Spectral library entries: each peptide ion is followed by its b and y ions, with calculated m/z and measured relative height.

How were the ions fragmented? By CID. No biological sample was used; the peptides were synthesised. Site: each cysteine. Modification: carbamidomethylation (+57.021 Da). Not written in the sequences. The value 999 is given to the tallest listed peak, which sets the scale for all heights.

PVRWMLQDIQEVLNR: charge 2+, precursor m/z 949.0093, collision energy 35
353.230 ... 50 <b3>
402.246 ... 30 <y3>
501.314 ... 160 <y4>
513.763 ... 40 <b8^2+>
539.309 ... 20 <b4>
570.305 ... 10 <b9^2+>
630.357 ... 40 <y5>
634.334 ... 20 <b10^2+>
670.349 ... 40 <b5>
698.856 ... 40 <b11^2+>
748.390 ... 20 <b12^2+>
758.416 ... 60 <y6>
783.433 ... 40 <b6>
804.932 ... 10 <b13^2+>
850.949 ... 110 <y13^2+>
861.953 ... 20 <b14^2+>
871.500 ... 999 <y7>
900.483 ... 50 <y14^2+>
911.492 ... 110 <b7>
986.527 ... 120 <y8>
1026.519 ... 919 <b8>
1114.585 ... 80 <y9>
1139.603 ... 80 <b9>
1227.669 ... 110 <y10>
1267.662 ... 60 <b10>
1358.710 ... 90 <y11>
1396.704 ... 200 <b11>
1495.773 ... 60 <b12>
1544.789 ... 170 <y12>
1608.857 ... 40 <b13>
1722.900 ... 80 <b14>

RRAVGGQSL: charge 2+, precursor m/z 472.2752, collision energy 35
219.134 ... 500 <y2>
270.672 ... 166 <b5^2+>
299.183 ... 166 <b6^2+>
313.210 ... 333 <b2>
363.212 ... 999 <b7^2+>
384.247 ... 500 <b3>
406.728 ... 999 <b8^2+>

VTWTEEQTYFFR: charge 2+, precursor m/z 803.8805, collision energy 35
322.187 ... 130 <y2>
469.256 ... 420 <y3>
488.250 ... 60 <b4>
560.259 ... 10 <y8^2+>
617.293 ... 110 <b5>
632.319 ... 290 <y4>
703.822 ... 999 <y10^2+>
733.367 ... 270 <y5>
746.336 ... 90 <b6>
754.346 ... 120 <y11^2+>
861.425 ... 220 <y6>
874.394 ... 100 <b7>
975.442 ... 140 <b8>
990.468 ... 410 <y7>
1119.510 ... 280 <y8>
1138.505 ... 150 <b9>
1220.558 ... 280 <y9>
1285.573 ... 70 <b10>
1406.638 ... 80 <y10>
1432.642 ... 60 <b11>

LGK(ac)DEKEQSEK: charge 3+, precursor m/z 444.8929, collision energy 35
147.113 ... 20 <y1>
171.113 ... 30 <b2>
228.626 ... 10 <b4^2+>
341.218 ... 110 <b3>
357.195 ... 10 <b6^2+>
363.187 ... 60 <y3>
374.695 ... 60 <y6^2+>
421.716 ... 60 <b7^2+>
456.245 ... 360 <b4>
485.746 ... 20 <b8^2+>
491.246 ... 40 <y4>
496.730 ... 210 <y8^2+>
529.262 ... 10 <b9^2+>
581.783 ... 509 <y9^2+>
585.288 ... 40 <b5>
593.783 ... 20 <b10^2+>
610.294 ... 999 <y10^2+>
620.289 ... 90 <y5>
713.383 ... 20 <b6>

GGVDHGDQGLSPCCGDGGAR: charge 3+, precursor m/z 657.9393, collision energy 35
360.199 ... 40 <y4>
426.658 ... 10 <y8^2+>
466.204 ... 20 <b5>
468.712 ... 60 <b10^2+>
475.226 ... 999 <y5>
512.228 ... 200 <b11^2+>
518.700 ... 320 <y10^2+>
532.247 ... 60 <y6>
560.755 ... 20 <b12^2+>
575.242 ... 10 <y11^2+>
603.753 ... 20 <y12^2+>
638.253 ... 20 <b7>
640.770 ... 60 <b13^2+>
692.278 ... 70 <y7>
720.785 ... 40 <b14^2+>
749.296 ... 30 <b15^2+>
766.311 ... 20 <b8>
806.809 ... 20 <b16^2+>
823.333 ... 30 <b9>
835.320 ... 10 <b17^2+>
852.309 ... 50 <y8>
899.349 ... 10 <b19^2+>
936.417 ... 160 <b10>
949.361 ... 370 <y9>
1023.449 ... 350 <b11>
1036.393 ... 100 <y10>

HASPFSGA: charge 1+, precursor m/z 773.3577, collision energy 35
234.108 ... 10 <y3>
296.135 ... 150 <b3>
381.177 ... 50 <y4>
393.188 ... 20 <b4>
478.230 ... 849 <y5>
540.257 ... 130 <b5>
565.262 ... 999 <y6>
627.289 ... 130 <b6>
636.299 ... 60 <y7>
684.310 ... 120 <b7>

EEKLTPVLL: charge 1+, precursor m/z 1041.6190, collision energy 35
387.187 ... 40 <b3>
441.307 ... 320 <y4>
500.271 ... 130 <b4>
542.355 ... 210 <y5>
601.319 ... 679 <b5>
655.439 ... 80 <y6>
698.372 ... 30 <b6>
783.534 ... 170 <y7>
797.440 ... 290 <b7>
910.524 ... 999 <b8>
912.576 ... 160 <y8>

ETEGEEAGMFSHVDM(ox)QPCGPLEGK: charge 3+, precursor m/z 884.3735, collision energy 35
333.177 ... 30 <y3>
360.140 ... 20 <b3>
380.687 ... 10 <y7^2+>
417.162 ... 20 <b4>
429.213 ... 120 <y8^2+>
446.261 ... 20 <y4>
493.242 ... 30 <y9^2+>
543.314 ... 70 <y5>
546.204 ... 30 <b5>
566.760 ... 30 <y10^2+>
600.335 ... 130 <y6>
624.273 ... 40 <y11^2+>
653.256 ... 40 <b12^2+>
675.247 ... 40 <b6>
702.790 ... 40 <b13^2+>
742.337 ... 110 <y13^2+>
746.284 ... 80 <b7>
760.366 ... 110 <y7>
785.853 ... 320 <y14^2+>
803.305 ... 60 <b8>
833.822 ... 60 <b15^2+>
857.419 ... 799 <y8>
859.387 ... 529 <y15^2+>
897.851 ... 50 <b16^2+>
924.908 ... 70 <y16^2+>
934.346 ... 40 <b9>
946.377 ... 20 <b17^2+>
953.418 ... 999 <y17^2+>
985.477 ... 80 <y9>
988.937 ... 739 <y18^2+>
1026.393 ... 60 <b18^2+>
1053.458 ... 719 <y19^2+>
1054.903 ... 200 <b19^2+>
1081.414 ... 40 <b10>
1103.430 ... 20 <b20^2+>
1117.979 ... 150 <y20^2+>
1132.513 ... 70 <y10>
1146.490 ... 400 <y21^2+>
1159.972 ... 60 <b21^2+>
1168.446 ... 20 <b11>
1211.011 ... 250 <y22^2+>
1224.493 ... 180 <b22^2+>
1247.539 ... 50 <y11>
1253.004 ... 30 <b23^2+>
1261.535 ... 30 <y23^2+>
1305.505 ... 20 <b12>
1346.608 ... 10 <y12>
1519.601 ... 10 <b14>
1794.695 ... 20 <b16>

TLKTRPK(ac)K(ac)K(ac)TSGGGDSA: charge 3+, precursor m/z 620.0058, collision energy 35
177.087 ... 21 <y2>
434.274 ... 42 <b7^2+>
463.178 ... 62 <y6>
519.327 ... 62 <b8^2+>
550.210 ... 62 <y7>
581.291 ... 42 <y11^2+>
604.380 ... 271 <b9^2+>
651.258 ... 42 <y8>
654.904 ... 333 <b10^2+>
698.420 ... 312 <b11^2+>
726.930 ... 229 <b12^2+>
755.441 ... 271 <b13^2+>
783.952 ... 271 <b14^2+>
841.465 ... 999 <b15^2+>
884.981 ... 375 <b16^2+>